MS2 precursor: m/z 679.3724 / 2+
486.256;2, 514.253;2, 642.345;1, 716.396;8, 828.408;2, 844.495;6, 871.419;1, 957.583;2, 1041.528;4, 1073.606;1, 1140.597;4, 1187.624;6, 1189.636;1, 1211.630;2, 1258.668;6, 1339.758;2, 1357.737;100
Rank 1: VADDLKGEVNVAK, 99%
Modified residues: none; Molecular formula: C58H100N16O21; Theoretical neutral mass: 1356.7249 Da; Error: +3.9 ppm; Share of listed intensity explained: 96%; Bonds covered: 9 of 12; Residues whose order the peaks leave open: G7-E8, V9-N10
Interpreted peaks:
486.256;2 a5, 514.253;2 b5, 642.345;1 b6, 716.396;8 y7, 828.408;2 b8, 844.495;6 y8, 871.419;1 unknown, 957.583;2 y9, 1041.528;4 b10, 1073.606;1 unknown, 1140.597;4 b11, 1187.624;6 y11, 1189.636;1 unknown, 1211.630;2 b12, 1258.668;6 y12, 1339.758;2 unknown, 1357.737;100 precursor

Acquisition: Sample origin: Phytophthora nicotianae. Sample details: material: zoospore flagella membrane fraction; time: zoospore stage; medium: V8 liquid medium, then 2% water agar for 7 days, zoospores released in water; extract: membrane-enriched (Mem-PER), SDS-PAGE gel band in-gel tryptic digest. Digest: trypsin. For these measurements the instrument was timsTOF Pro.